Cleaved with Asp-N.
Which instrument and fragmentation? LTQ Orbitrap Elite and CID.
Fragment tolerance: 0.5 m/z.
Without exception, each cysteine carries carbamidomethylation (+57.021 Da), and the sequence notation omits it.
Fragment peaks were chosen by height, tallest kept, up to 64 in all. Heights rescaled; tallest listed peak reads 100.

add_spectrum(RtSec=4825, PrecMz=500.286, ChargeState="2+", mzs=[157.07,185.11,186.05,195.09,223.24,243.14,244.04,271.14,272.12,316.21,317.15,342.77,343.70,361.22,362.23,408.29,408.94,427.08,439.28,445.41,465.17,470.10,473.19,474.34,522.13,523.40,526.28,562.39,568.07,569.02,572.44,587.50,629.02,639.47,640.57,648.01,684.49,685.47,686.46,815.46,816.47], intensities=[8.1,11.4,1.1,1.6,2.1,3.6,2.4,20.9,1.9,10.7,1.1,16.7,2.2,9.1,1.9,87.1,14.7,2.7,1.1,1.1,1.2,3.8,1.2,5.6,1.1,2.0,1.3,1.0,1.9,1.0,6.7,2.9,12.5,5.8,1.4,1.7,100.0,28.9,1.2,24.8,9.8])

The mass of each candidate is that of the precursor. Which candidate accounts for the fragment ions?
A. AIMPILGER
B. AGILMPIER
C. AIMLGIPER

Candidate A. Matched b and y ions stand at 12 for A, 1 for B and 7 for C.

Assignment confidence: 99%
Interpreted peaks:
| m/z | ion |
|---|---|
| 361.22 | y3 |
| 474.34 | y4 |
| 587.50 | y5 |
| 684.49 | y6 |
| 342.77 | y6(2+) |
| 815.46 | y7 |
| 408.29 | y7(2+) |
| 185.11 | b2 |
| 316.21 | b3 |
| 639.47 | b6 |
| 157.07 | y1-H2O or a2 |
| 362.23 | y3 isotope |
| 640.57 | b6 isotope |
| 685.47 | y6 isotope |
| 816.47 | y7 isotope |